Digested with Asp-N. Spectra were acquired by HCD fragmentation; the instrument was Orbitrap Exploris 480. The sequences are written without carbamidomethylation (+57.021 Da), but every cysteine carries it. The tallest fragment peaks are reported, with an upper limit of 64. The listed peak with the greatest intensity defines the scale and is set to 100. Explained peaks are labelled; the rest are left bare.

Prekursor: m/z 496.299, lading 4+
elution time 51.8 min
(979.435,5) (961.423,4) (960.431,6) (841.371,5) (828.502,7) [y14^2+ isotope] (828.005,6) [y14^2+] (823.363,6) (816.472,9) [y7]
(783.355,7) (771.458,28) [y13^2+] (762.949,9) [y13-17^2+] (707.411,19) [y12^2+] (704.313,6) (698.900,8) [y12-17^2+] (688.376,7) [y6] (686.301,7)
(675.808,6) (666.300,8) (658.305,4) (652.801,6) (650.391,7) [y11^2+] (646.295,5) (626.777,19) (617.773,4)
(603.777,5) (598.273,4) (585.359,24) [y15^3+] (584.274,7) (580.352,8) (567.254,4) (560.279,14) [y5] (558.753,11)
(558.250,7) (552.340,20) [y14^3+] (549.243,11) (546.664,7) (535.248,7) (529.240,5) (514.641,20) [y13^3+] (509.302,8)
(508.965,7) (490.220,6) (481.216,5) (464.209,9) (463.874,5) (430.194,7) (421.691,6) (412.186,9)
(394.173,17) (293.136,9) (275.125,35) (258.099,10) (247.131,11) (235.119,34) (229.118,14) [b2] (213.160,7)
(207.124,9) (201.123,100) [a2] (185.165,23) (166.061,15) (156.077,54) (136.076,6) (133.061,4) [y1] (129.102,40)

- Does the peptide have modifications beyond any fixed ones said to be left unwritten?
  Nope.

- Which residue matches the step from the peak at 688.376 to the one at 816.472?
  The gap comes to 128.096. The residue that fits is lysine (K), residue mass 128.095.

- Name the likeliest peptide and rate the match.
  1. DIVIKNLEKIKKPRSSN (prob. 0.99)